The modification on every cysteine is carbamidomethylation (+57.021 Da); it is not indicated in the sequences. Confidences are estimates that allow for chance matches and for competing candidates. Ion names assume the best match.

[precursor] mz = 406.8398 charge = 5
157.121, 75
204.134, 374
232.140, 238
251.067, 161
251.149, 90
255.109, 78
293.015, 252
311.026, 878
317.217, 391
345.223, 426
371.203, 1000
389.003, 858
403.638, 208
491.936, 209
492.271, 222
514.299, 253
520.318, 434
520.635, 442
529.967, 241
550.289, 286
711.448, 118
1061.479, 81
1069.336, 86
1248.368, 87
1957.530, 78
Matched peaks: 232.140 [y2], 345.223 [y3], 711.448 [y7], 520.318 [y10^2+], 371.203 [b3], 491.936 [b13^3+], 255.109 [b2-17], 492.271 [b13^3+ isotope]
Proposed sequence: DRVRVDIHTARPGIVIGR (confidence 0.90)
Modifications: none | Chemical formula: C87H152N32O24 | Precursor mass error: -1.5 ppm | Intensity explained: 36% | Bonds covered: 6 of 17 | Source protein: Small ribosomal subunit protein uS3 (rpsC, A0QSD7) | Location: 61-78 | Protein's organism: Mycolicibacterium smegmatis | Residues whose order the peaks leave open: D1-V3, R4-H8, T9-R11, P12-G13, I14-V15, G17-R18

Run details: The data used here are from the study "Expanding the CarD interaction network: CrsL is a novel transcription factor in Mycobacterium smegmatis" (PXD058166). Species sampled: Mycolicibacterium smegmatis. Recorded for this sample: material: cells; genotype: wild type (untagged); time: exponential phase (6 h); medium: Middlebrook 7H9 with 0.2% glycerol and 0.05% Tween 80; extract: anti-FLAG immunoprecipitation eluate. Peptides were produced with trypsin as the protease. Data were collected with HCD fragmentation on Orbitrap Fusion Lumos.